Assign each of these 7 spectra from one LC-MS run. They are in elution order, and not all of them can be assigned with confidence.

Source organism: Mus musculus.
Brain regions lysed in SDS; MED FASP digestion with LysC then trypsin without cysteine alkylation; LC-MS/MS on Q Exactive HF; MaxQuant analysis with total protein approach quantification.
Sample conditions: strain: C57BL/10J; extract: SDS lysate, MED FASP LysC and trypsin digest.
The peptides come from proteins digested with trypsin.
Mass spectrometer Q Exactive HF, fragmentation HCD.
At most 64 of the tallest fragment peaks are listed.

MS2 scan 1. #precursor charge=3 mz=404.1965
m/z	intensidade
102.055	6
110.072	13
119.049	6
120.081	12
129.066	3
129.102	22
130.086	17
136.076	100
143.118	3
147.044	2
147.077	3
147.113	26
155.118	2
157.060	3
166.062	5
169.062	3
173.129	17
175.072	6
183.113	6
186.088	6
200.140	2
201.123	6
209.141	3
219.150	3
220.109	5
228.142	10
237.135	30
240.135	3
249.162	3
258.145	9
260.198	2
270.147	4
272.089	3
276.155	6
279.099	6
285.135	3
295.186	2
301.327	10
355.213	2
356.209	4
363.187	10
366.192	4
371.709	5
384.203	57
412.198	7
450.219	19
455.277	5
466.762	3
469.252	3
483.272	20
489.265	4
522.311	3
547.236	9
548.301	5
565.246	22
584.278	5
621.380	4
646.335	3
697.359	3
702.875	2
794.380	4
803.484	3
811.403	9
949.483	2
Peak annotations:
  102.055 immonium E
  110.072 immonium H
  120.081 immonium F
  129.102 y1-H2O
  130.086 y1-NH3
  136.076 immonium Y
  147.077 internal SS-CO
  147.113 y1
  157.060 internal SS-H2O
  175.072 internal SS
  209.141 a2
  237.135 b2
  258.145 y2-H2O
  276.155 y2
  279.099 internal YD
  285.135 internal HF
  356.209 a3
  363.187 y3
  366.192 b3-H2O
  384.203 b3
  450.219 y4
  455.277 a4
  483.272 b4
  547.236 y5-H2O
  565.246 y5
  646.335 b5
Peptide call: VHFVYDSSEK (confident)
Precursor mass error: +0.9 ppm
Source protein: Lysosome-associated membrane glycoprotein 5 (Lamp5, Q9D387)
Protein positions: 141-150
Stretches of unproven order: V1-H2

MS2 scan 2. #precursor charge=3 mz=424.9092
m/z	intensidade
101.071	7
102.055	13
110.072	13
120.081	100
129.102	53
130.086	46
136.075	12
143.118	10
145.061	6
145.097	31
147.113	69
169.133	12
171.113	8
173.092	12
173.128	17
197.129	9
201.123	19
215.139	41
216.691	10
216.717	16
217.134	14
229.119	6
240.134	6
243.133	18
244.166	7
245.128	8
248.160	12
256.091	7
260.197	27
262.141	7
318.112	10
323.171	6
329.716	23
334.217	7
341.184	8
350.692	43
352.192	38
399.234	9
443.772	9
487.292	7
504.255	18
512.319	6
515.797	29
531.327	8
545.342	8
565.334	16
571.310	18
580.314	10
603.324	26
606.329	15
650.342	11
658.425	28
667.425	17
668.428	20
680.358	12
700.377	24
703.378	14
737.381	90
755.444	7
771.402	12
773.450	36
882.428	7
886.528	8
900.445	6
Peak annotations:
  102.055 immonium E
  129.102 y1-H2O
  130.086 y1-NH3
  147.113 y1
  215.139 a2
  243.133 b2
  260.197 y2
  329.716 y5++
  399.234 internal IRE
  443.772 y7++
  487.292 y8++
  512.319 internal IREI
  515.797 y9++
  545.342 y4
  571.310 y10-H2O++
  580.314 y10++
  658.425 y5
  755.444 y6-H2O
  773.450 y6
  886.528 y7
Peptide call: IEGSIDIREIK (confident)
Precursor mass error: -2.2 ppm
Source protein: 1-phosphatidylinositol 4,5-bisphosphate phosphodiesterase gamma-1 (Plcg1, Q62077)
Protein positions: 69-79
Stretches of unproven order: R8-E9

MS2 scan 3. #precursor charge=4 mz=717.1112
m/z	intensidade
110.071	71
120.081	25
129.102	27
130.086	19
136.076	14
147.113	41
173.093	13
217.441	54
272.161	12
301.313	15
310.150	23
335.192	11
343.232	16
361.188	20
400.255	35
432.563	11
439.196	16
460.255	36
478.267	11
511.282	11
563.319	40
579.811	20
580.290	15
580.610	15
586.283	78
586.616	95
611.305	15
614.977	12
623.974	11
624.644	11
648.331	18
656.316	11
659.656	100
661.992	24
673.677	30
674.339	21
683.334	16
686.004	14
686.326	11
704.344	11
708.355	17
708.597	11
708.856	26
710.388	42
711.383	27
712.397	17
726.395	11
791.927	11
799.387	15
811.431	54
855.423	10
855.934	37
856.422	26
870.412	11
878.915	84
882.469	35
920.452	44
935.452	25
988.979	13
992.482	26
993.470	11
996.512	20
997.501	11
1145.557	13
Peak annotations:
  110.071 immonium H
  120.081 immonium F
  129.102 y1-H2O
  130.086 y1-NH3
  136.076 immonium Y
  147.113 y1
  173.093 internal AT
  343.232 y3
  400.255 y4
  432.563 b11+++
  511.282 b9++
  563.319 y5
  579.811 b10++
  586.283 b16+++
  586.616 b16+++ isotope
  623.974 b17+++
  648.331 b11++
  661.992 b18+++
  683.334 y13-NH3++
  710.388 y6
  811.431 y7
  870.412 b16-NH3++
  878.915 b16++
  882.469 y8
  935.452 b17++
  992.482 b18++
  996.512 y9
Peptide call: HSGRQLTLQHHMGSADLNATFYGPVK (probable)
Precursor mass error: +0.6 ppm
Stretches of unproven order: H1-Q9, M12-D16, P24-V25

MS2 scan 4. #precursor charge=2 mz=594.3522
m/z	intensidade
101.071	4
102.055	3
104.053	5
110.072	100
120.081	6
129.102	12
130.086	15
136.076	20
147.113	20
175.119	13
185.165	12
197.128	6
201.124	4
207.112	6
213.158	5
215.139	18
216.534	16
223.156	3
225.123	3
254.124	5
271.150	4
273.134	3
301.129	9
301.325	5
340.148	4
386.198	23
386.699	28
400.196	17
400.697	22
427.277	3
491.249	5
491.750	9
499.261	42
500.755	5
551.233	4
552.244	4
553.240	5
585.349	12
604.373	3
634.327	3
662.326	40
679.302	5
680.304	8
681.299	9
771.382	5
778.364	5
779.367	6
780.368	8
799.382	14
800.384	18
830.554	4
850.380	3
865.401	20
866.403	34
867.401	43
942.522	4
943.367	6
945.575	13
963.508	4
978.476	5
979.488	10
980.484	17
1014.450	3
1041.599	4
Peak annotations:
  102.055 a1
  129.102 y1-H2O
  130.086 y1-NH3
  147.113 y1
  215.139 a2
  225.123 b2-H2O
  340.148 b3-H2O
  585.349 p-H2O++
  604.373 y5
  830.554 y7
  942.522 b8
  945.575 y8
  1041.599 b9
Peptide call: EIDLLRTTVK (probable)
Precursor mass error: -1.9 ppm
Stretches of unproven order: E1-I2, R6-T8
Apparently also in the isolation window: NRLDYHISVQNMMR (3+), giving y1 175.119, b2 271.150, b4 499.261, b5 662.326, y5 679.302, b6 799.382, y7 865.401

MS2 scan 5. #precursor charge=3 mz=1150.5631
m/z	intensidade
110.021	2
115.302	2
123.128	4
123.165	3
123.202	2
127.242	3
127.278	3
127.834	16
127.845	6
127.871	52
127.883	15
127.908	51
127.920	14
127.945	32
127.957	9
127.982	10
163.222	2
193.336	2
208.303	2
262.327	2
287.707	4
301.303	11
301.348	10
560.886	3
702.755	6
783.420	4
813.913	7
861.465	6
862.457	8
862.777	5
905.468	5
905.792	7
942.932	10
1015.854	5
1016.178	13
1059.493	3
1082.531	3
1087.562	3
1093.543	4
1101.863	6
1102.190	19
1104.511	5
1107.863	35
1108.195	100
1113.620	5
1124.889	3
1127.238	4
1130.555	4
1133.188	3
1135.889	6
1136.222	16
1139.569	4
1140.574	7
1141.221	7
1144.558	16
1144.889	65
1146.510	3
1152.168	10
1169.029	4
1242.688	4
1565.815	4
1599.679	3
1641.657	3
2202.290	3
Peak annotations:
  783.420 y14++
  861.465 y15++
  942.932 b17++
  1104.511 b20++
  1113.620 y10
  1144.558 p-H2O+++
  1144.889 p-NH3+++
  1169.029 b21++
  1242.688 y11
  1565.815 y14
Peptide call: STSETTEEAFSSSVRERPPEEVAARLAQQEK (possible)

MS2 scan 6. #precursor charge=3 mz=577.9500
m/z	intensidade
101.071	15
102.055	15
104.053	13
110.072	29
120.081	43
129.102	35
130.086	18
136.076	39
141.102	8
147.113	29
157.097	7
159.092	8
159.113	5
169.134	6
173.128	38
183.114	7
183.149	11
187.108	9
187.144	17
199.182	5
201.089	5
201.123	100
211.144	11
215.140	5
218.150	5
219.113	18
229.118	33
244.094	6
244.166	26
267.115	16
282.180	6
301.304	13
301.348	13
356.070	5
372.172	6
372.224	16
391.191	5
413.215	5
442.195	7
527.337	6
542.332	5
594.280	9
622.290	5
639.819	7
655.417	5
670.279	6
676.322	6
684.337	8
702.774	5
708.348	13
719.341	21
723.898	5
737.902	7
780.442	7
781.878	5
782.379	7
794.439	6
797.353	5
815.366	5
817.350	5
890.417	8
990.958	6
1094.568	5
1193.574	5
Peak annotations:
  101.071 immonium Q
  102.055 immonium E
  129.102 y1-H2O
  130.086 y1-NH3
  147.113 y1
  159.092 immonium W
  187.144 a2
  215.140 b2
  244.166 a3
  622.290 y6
  719.341 y7
  815.366 y8-H2O
Peptide call: TLGQWIAENPDCLGSK (probable)
Precursor mass error: -0.9 ppm
Source protein: Mannose-6-phosphate isomerase (Mpi, Q924M7)
Protein positions: 70-85
Stretches of unproven order: T1-L2, G3-N9, D11-S15

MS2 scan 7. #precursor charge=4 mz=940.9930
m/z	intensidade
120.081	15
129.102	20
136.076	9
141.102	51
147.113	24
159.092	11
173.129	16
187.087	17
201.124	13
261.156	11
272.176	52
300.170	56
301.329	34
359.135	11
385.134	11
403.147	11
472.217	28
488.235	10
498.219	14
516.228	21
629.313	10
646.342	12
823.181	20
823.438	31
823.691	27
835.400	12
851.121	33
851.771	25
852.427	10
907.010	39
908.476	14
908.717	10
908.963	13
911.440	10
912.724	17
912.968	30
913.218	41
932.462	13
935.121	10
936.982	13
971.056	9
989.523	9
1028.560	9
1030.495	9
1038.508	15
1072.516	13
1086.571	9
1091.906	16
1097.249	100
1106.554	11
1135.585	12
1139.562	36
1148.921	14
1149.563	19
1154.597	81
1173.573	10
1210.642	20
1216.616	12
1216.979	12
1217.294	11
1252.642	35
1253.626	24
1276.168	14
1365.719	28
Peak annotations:
  129.102 y1-H2O
  147.113 y1
  159.092 immonium W
  261.156 y2
  272.176 a2
  300.170 b2
  359.135 internal WGD
  472.217 b4
  851.121 y23+++
  907.010 y16++
  912.724 y33++++
  912.968 y33++++ isotope
  913.218 y33++++ 2nd isotope
  971.056 y17++
  1028.560 y18++
  1097.249 y30+++
  1135.585 y31+++
  1154.597 y32+++
  1216.616 y33+++
  1276.168 y23++
Peptide call: LWGDPVESRGLPGPEDDKPTVISELSSRLQQLNK (probable)
Precursor mass error: -0.1 ppm
Source protein: SH3 and multiple ankyrin repeat domains protein 3 (Shank3, Q4ACU6)
Protein positions: 1473-1506
Stretches of unproven order: P5-L11, P12-D16, P19-L32